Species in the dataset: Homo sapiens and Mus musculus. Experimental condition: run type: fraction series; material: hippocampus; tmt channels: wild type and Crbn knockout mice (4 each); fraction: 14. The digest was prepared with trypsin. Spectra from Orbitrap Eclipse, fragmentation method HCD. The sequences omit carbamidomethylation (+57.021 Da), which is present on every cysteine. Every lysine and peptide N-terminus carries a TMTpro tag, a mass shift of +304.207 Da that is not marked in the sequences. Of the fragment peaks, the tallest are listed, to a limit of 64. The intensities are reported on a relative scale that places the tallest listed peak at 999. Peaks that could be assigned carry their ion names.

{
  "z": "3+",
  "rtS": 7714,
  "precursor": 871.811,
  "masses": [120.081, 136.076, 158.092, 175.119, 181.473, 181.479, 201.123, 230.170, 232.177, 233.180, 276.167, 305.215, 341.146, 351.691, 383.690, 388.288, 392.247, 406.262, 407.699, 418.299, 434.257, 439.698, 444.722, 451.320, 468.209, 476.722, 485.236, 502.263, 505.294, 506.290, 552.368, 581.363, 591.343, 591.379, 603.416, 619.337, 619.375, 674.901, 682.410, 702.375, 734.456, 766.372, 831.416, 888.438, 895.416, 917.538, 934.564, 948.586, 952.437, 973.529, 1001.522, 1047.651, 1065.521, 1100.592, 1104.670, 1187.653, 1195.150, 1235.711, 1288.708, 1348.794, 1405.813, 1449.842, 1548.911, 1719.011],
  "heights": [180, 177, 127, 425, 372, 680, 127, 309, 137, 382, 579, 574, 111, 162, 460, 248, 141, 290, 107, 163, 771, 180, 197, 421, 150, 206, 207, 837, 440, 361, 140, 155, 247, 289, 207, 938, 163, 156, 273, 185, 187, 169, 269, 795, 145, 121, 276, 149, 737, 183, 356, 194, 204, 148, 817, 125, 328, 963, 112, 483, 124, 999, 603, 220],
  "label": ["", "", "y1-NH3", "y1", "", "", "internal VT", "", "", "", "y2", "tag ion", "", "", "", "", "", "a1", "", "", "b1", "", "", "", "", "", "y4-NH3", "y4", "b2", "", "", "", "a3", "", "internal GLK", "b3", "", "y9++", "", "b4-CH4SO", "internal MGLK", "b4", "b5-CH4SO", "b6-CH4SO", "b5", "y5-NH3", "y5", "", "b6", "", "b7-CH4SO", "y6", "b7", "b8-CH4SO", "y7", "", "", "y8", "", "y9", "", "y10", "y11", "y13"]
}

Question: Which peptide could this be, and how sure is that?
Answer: EANM[Oxidation]EGIVTIMGLKPETR [high, 99%]

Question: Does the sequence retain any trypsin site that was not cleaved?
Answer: Missed sites: 0.

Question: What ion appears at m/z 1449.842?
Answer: The ion at m/z 1449.842 is y10, corresponding to the last 10 residues (TIMGLKPETR), charge 1+.

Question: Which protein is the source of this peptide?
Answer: Neural cell adhesion molecule 1 (Ncam1, P13595, Mus musculus), residues 555 to 572.

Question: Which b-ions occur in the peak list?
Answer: b1, b2, b3, b4, b5, b6 and b7.